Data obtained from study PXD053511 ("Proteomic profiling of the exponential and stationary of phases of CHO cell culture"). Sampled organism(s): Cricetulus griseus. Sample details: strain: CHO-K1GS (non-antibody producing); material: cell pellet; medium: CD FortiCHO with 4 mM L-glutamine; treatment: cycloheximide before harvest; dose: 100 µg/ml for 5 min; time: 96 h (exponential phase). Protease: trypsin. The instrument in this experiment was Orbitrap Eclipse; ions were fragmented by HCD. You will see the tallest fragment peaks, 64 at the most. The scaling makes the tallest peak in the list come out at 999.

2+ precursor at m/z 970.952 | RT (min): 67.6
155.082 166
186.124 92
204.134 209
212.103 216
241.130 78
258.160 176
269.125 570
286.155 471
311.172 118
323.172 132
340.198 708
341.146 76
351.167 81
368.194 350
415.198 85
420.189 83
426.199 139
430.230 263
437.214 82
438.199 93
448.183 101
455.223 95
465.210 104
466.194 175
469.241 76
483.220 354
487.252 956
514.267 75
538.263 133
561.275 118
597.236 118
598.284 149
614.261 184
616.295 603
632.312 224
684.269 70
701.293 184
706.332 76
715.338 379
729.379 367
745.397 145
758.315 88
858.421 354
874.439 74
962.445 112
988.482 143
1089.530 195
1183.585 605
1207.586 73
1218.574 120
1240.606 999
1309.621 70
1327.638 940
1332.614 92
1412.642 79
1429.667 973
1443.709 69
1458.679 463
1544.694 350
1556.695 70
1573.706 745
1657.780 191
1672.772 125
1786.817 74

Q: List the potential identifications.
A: GPNVDMSGPDIEIEGPEGK
ID confidence: 0.99

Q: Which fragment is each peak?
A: b2 (155.082); y2-H2O (186.124); y2 (204.134); int PN (212.103); a3 (241.130); b3 (269.125); int PNV (311.172); a4 (340.198); int GPEG (341.146); b4-NH3 (351.167); b4 (368.194); int PNVD (426.199); y4 (430.230); a5 (455.223); b5-H2O (465.210); b5-NH3 (466.194); y5-H2O (469.241); b5 (483.220); y5 (487.252); b6-NH3 (597.236); y6-H2O (598.284); b6 (614.261); y6 (616.295); b7-NH3 (684.269); b7 (701.293); y7 (729.379); b8 (758.315); y8 (858.421); p-NH3^2 (962.445); y11 (1183.585); y12 (1240.606); y13-H2O (1309.621); y13 (1327.638); y14 (1458.679); y15 (1573.706); y16 (1672.772); y17 (1786.817)

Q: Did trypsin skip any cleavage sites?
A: Missed cleavages: none.

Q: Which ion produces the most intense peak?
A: That peak, m/z 1240.606, is y12: the last 12 residues (GPDIEIEGPEGK), charge 1+.